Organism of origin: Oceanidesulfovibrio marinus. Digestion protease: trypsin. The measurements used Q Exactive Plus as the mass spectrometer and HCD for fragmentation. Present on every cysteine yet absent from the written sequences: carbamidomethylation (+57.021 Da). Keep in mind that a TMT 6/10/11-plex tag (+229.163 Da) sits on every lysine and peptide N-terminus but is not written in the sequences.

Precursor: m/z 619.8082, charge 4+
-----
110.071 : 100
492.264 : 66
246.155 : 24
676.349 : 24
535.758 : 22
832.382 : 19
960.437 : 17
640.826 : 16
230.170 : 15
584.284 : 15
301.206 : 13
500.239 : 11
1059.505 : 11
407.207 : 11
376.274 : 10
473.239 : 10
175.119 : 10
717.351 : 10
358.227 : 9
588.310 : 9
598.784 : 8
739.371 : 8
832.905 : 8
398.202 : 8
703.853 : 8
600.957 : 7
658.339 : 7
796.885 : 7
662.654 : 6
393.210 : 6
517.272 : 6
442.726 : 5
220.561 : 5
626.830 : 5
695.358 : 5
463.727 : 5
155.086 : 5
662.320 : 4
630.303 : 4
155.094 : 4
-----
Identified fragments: H immonium at 110.071; y1 at 175.119; whole tag at 230.170; y2 at 246.155; b5-18(2+) at 398.202; b5(2+) at 407.207; b6(2+) at 442.726; b11(3+) at 473.239; b2 at 492.264; b7(2+) at 500.239; y5 at 517.272; b8(2+) at 535.758; b9(2+) at 584.284; y6 at 588.310; y11(2+) at 598.784; y17(3+) at 600.957; b15(3+) at 630.303; b10(2+) at 640.826; b4-18 at 658.339; y19(3+) at 662.320; y19(3+)+i at 662.654; b4 at 676.349; y13(2+) at 703.853; y7 at 717.351; y14(2+) at 739.371; y15(2+) at 796.885; y8 at 832.382; y9 at 960.437; y10 at 1059.505
Ranked matches:
1. FDPSHADAPLHVQDEAAAEAR (confidence 0.99)
PTMs: only the fixed ones; Elemental formula: C104[13C]4H163N30[15N]O36; Intensity explained: 86%; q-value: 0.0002; Residues the ladder does not order: F1-D2, P3-S4, A17-E19